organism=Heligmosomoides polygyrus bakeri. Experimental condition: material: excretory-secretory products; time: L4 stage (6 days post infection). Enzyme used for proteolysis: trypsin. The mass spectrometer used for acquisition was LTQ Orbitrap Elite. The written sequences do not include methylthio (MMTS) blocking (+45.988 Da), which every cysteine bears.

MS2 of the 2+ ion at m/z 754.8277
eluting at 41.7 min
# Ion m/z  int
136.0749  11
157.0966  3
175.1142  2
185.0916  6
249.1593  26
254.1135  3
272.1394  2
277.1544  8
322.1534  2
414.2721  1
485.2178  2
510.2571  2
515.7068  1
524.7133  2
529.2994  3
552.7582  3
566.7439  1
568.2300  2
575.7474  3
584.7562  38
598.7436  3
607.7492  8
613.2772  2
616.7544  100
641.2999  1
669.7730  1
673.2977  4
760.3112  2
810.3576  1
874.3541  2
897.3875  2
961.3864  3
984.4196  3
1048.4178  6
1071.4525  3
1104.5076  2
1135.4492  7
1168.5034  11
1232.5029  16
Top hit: YLPSSSNM(+15.99)QYM(+15.99)R [99%]
Molecular formula: C63H97N17O22S2
Calculated monoisotopic mass: 1507.6436 Da
Bonds covered: 10 of 11
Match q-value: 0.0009
Measured neutral mass: 1507.641 Da
Annotation: imm. Y at 136.07, int(PS-CO) at 157.10, int(PS) at 185.09, a2 at 249.16, b2 at 277.15, y2 at 322.15, y3 at 485.22, y8-H2O^2+ at 515.71, y8^2+ at 524.71, y9^2+ at 568.23, y10-CH4SO^2+ at 584.76, y10-H2O^2+ at 607.75, y4 at 613.28, y10^2+ at 616.75, y11-CH4SO^2+ at 641.30, y11^2+ at 673.30, y5 at 760.31, y6-CH4SO at 810.36, y6 at 874.35, y7-CH4SO at 897.39, y7 at 961.39, y8-CH4SO at 984.42, y8 at 1048.42, y9-CH4SO at 1071.45, y9 at 1135.45, y10-CH4SO at 1168.50, y10 at 1232.50